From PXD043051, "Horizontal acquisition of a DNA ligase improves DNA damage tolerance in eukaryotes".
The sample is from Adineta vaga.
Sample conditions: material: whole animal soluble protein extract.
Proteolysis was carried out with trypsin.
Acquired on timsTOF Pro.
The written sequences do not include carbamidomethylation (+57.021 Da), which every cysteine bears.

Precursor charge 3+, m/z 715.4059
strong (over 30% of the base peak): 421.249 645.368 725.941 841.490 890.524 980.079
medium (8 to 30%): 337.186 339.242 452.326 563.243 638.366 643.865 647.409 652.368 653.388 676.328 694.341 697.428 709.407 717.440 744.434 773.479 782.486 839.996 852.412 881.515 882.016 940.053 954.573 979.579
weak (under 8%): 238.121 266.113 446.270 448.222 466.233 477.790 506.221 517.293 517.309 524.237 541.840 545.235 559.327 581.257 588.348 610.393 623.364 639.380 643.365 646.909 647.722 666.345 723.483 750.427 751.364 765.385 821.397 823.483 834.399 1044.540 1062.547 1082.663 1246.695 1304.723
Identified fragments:
a3 238.121
b3 266.113
int(PIK) 339.242
y9(2+) 421.249
y4 446.270
b5-18 448.222
int(PIKI) 452.326
b5 466.233
y10(2+) 477.790
y5 517.309
y11(2+) 541.840
b6-18 563.243
b6 581.257
y6 588.348
b13-18(2+) 643.365
y7 645.368
y13(2+) 646.909
b13(2+) 652.368
a7 666.345
b7-18 676.328
b7 694.341
y14(2+) 697.428
precursor-18(3+) 709.407
y15(2+) 725.941
y8 744.434
b15(2+) 750.427
b8 751.364
y16-18(2+) 773.479
y16(2+) 782.486
y9-18 823.483
b9-18 834.399
y17(2+) 839.996
y9 841.490
b9 852.412
y18-18(2+) 881.515
y18-17(2+) 882.016
y18(2+) 890.524
y19(2+) 940.053
y10 954.573
y20-18(2+) 979.579
y20-17(2+) 980.079
b11-18 1044.540
b11 1062.547
y11 1082.663
Peptide: GQ[Ammonia-loss]PVTDIGTPIKIPVGAATLGR (confidence 0.60); or something unlisted (confidence 0.40)